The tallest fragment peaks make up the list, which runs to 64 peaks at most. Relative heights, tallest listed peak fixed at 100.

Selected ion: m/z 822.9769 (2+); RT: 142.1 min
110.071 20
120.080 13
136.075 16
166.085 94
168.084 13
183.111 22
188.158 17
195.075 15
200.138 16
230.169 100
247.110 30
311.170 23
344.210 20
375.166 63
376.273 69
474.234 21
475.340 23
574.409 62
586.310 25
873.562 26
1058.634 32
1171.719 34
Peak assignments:
ion	m/z
b2-CH4SO	183.111
cleaved tag	230.169
b2	247.110
b3-CH4SO	311.170
b3	375.166
y1	376.273
b4	474.234
y2	475.340
y3	574.409
y6	873.562
y8	1058.634
y9	1171.719
Top hit: VM(+15.99)QVLNADAIVVK(+229.16)
Assignment confidence: 0.99
Modifications: oxidation on M2 and a TMT 6/10/11-plex tag on K13
Precursor error: -5.5 ppm
Explained intensity: 67%
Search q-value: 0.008

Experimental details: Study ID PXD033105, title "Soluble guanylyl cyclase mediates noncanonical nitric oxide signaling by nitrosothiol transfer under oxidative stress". The study's record names Mus musculus and Rattus norvegicus. Digestion: trypsin. Instrument of acquisition: Q Exactive HF.